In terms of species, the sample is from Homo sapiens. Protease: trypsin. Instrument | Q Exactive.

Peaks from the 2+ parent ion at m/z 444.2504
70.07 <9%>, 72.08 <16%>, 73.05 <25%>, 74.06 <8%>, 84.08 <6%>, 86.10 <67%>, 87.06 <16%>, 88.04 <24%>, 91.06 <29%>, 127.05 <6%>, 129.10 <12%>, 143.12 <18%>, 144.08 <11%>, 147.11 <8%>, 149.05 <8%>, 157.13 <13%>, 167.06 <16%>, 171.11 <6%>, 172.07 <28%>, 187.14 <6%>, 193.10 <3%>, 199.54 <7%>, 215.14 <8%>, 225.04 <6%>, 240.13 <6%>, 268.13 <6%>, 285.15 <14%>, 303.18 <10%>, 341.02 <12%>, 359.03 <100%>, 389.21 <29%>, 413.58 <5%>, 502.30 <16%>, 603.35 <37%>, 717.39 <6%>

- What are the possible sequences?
  NGLTLGGQK (prob. 99%)

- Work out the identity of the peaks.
  74.06 (imm(T)) | 84.08 (imm(K-NH3)) | 86.10 (imm(L/I)) | 87.06 (a1) | 129.10 (y1-H2O) | 144.08 (a2) | 147.11 (y1) | 172.07 (b2) | 268.13 (b3-NH3) | 285.15 (b3) | 389.21 (y4) | 502.30 (y5) | 603.35 (y6)

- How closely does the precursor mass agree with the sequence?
  From the calculated m/z, 444.2509, an error of -1.1 ppm follows.

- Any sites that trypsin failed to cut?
  Count: 0.